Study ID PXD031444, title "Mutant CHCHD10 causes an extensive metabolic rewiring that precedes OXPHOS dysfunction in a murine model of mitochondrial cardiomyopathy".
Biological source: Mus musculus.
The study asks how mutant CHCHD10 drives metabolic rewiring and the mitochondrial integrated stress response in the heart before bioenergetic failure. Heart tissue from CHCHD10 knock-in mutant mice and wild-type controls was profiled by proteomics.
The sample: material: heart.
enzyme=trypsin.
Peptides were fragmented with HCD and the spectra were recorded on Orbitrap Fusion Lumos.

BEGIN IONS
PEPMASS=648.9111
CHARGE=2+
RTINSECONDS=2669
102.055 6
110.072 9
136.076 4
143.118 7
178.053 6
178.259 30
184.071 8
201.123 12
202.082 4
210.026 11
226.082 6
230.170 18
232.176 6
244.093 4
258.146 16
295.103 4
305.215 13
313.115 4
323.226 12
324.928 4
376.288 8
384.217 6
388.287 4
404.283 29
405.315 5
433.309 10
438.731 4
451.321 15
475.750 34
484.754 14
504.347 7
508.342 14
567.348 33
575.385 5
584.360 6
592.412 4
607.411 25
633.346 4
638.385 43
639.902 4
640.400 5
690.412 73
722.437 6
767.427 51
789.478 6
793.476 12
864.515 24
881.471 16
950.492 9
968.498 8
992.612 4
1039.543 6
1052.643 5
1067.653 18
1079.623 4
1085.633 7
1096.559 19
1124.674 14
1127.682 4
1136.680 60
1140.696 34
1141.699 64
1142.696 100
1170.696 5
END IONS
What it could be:
1) K[+304.2071]AAVDGK[+304.2071] | outside chance
2) K[+304.2071]AADVGK[+304.2071] | outside chance
3) [+304.2071]-KAAVDGK[+304.2071] | outside chance
Precursor neutral mass: 1295.808 Da
Interpreted peaks, assuming the first: y_1 (451.321) | y_2 (508.342) | y_4 (722.437) | y_5 (793.476) | y_6 (864.515) | b_2 (504.347) | b_3 (575.385) | b_5 (789.478) | y_1-18 (433.309) | a_1 (405.315) | p-18^2 (639.902) | p-17^2 (640.400) | tag ion (305.215)